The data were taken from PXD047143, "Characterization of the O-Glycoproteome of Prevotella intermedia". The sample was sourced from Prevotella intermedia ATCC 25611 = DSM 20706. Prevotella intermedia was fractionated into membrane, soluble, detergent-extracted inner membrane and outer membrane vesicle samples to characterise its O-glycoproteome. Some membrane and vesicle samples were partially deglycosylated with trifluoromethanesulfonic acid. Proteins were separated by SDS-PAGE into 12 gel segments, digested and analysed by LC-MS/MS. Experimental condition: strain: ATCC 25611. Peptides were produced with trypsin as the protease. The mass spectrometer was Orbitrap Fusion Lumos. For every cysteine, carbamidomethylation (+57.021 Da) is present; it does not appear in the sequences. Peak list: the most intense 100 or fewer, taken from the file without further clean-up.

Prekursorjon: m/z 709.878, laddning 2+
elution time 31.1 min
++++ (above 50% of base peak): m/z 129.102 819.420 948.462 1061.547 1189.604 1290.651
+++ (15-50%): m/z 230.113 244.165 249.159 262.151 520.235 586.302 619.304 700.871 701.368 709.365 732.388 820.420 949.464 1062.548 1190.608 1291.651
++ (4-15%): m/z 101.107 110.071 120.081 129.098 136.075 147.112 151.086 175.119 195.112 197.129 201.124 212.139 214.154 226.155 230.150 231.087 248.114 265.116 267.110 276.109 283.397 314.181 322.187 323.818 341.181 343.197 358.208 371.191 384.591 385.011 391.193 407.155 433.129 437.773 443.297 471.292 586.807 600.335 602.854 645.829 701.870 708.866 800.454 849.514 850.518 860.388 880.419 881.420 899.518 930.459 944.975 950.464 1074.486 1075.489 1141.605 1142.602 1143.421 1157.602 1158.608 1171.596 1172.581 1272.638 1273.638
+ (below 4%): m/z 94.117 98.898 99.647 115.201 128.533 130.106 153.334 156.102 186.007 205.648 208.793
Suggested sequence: KTQIESLAE(+14.02)E(+14.02)SR - 90%
Modifications: methylation on E9 and methylation on E10
Calculated mass: 1417.7413 Da
Intensity explained: 69%
Cleavages seen: 9 of 11
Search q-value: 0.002
From protein: Ribosomal RNA small subunit methyltransferase I (rsmI, A0AAD1BHR2)
Residues: 144-155
Observed mass: 1417.741 Da
Residues the ladder does not order: A8-E10
Peaks accounted for:
a(1)+ 101.11
y(1)+ 175.12
internal-SL 201.12
b(2)-H2O+ 212.14
internal-TQ 230.11
b(2)+ 230.15
y(2)+ 262.15
b(3)-NH3+ 341.18
internal-TQI 343.20
b(3)+ 358.21
internal-QIE 371.19
a(4)+ 443.30
b(4)+ 471.29
y(10)-H2O++ 586.30
y(10)-H2O++ 13C 586.81
b(5)+ 600.34
y(5)+ 619.30
y(11)++ 645.83
p-H2O++ 700.87
p-NH3++ 701.37
p-NH3++ 13C 701.87
y(6)+ 732.39
b(7)+ 800.45
y(7)+ 819.42
y(7)+ 13C 820.42
y(8)-H2O+ 930.46
y(8)+ 948.46
y(8)+ 13C 949.46
y(8)+ 13C2 950.46
y(9)+ 1061.55
y(9)+ 13C 1062.55
b(10)+ 1157.60
b(10)+ 13C 1158.61
y(10)-H2O+ 1171.60
y(10)-NH3+ 1172.58
y(10)+ 1189.60
y(10)+ 13C 1190.61
y(11)-H2O+ 1272.64
y(11)-H2O+ 13C 1273.64
y(11)+ 1290.65
y(11)+ 13C 1291.65